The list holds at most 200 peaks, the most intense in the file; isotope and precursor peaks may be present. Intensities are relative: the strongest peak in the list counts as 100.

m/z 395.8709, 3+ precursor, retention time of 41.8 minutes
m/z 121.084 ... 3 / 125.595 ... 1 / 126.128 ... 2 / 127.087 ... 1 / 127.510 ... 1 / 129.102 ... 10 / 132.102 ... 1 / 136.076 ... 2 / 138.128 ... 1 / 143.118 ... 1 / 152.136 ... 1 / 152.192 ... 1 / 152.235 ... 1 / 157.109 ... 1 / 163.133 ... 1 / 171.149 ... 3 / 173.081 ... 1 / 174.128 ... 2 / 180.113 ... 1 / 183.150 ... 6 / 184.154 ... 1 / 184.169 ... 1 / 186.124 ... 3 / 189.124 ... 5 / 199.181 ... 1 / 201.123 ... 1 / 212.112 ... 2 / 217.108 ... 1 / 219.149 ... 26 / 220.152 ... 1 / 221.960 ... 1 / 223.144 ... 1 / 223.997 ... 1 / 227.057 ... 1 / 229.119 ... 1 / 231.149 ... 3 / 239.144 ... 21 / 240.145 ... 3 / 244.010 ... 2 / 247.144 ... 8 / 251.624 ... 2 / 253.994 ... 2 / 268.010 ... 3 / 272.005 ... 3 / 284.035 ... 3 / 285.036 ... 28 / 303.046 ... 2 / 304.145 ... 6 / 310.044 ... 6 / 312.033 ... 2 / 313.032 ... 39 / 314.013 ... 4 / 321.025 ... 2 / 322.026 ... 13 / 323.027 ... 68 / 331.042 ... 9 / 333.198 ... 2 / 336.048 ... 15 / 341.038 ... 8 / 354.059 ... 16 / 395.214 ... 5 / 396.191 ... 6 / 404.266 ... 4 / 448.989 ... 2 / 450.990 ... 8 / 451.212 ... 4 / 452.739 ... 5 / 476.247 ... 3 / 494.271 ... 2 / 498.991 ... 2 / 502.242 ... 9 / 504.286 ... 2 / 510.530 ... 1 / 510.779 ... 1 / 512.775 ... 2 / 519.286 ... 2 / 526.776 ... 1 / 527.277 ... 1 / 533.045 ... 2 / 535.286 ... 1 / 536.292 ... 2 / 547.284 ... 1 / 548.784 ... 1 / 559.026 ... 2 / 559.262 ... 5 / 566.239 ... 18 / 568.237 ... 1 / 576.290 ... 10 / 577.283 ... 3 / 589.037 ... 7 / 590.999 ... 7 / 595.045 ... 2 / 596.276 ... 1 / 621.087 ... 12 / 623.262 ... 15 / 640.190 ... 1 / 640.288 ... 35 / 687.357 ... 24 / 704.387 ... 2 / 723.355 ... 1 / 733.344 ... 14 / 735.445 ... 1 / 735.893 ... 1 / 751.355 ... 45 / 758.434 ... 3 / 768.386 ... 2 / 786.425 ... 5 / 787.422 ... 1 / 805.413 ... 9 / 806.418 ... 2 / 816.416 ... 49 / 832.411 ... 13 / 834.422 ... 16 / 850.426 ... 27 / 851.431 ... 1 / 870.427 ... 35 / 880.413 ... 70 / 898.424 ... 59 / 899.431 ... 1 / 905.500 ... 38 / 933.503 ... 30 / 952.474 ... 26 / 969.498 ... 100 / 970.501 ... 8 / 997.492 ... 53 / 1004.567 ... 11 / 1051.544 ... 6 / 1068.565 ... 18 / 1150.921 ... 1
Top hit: RM(ox)FDGKFVVA
Probability: 0.99
Modifications: oxidation on M2 | Precursor error: -8.7 ppm | Explained intensity: 41% | Bonds covered: 8 of 9 | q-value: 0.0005 | From protein: Serine/threonine-protein kinase Kist (UHMK1, Q8TAS1) | Protein positions: 392-401
Peak labels: y2 = 189.12, b2 = 304.15, b3 = 451.21, b4 = 566.24, b5 = 623.26, b6 = 751.36, b7 = 898.42, b8 = 997.49, b9^2 = 548.78, b2-CH4SO = 240.15, b4-CH4SO = 502.24, b5-CH4SO = 559.26, b6-CH4SO = 687.36, b6-H2O = 733.34, b7-CH4SO = 834.42, b7-H2O = 880.41, a7 = 870.43, a8 = 969.50, b7 13C = 899.43, a8 13C = 970.50

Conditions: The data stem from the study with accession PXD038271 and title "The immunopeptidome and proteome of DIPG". The sample analysed here came from Homo sapiens. Immunopeptidomics of patient-derived diffuse intrinsic pontine glioma (DIPG) cell lines to find HLA class I-presented peptide targets for immunotherapy. Four HLA-A*02:01-positive cell lines were lysed and HLA complexes captured sequentially, first with the anti-HLA-A2 antibody BB7.2, then with the pan class I antibody W6/32, giving one run per antibody per line. Recorded for this sample: strain: SU-DIPG35; material: cultured cells; health: diffuse intrinsic pontine glioma; medium: tumor stem medium; extract: HLA-A2 peptide pull-down (BB7.2); method: Q Exactive Plus, nanoLC-MS/MS DDA. The peptides went into the measurement without being digested by a protease.